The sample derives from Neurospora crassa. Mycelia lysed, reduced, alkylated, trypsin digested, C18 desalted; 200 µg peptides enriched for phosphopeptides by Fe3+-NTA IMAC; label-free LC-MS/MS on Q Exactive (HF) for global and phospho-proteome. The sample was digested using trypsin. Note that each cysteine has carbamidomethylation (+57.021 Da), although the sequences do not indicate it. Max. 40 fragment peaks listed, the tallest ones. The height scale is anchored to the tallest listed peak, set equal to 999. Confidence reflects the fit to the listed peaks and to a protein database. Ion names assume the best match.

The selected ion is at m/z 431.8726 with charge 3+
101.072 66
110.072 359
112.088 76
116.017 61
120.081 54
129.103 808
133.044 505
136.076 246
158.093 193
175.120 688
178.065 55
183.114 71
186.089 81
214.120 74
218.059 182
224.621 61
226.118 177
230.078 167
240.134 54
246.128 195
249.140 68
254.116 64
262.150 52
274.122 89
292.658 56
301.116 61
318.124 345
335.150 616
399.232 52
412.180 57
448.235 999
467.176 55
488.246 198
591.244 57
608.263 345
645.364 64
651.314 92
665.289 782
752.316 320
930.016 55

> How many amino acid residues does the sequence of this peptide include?
Its length is 11 residues.

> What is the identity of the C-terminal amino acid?
R, arginine.

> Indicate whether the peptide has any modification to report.
No, none to report.

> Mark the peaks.
448.235 [y3], 665.289 [y5], 175.120 [y1], 335.150 [y2], 133.044 [imm(C(cam))], 318.124 [y2-NH3], 608.263 [y4], 752.316 [y6], 246.128 [int CL-CO], 158.093 [y1-NH3], 218.059 [int GC], 230.078 [int DN], 274.122 [int CL], 186.089 [int NA], 112.088 [imm(R-NH3)], 224.621 [y3++], 301.116 [int DNA], 591.244 [y4-NH3], 412.180 [y7++]

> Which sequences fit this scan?
IKDNASGCLCR
Reliability: 98%

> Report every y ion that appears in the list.
y1, y2, y3, y4, y5, y6 and y7.

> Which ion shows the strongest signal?
The annotation at m/z 448.235 is y3, which stands for the last 3 residues (LCR), charge 1+.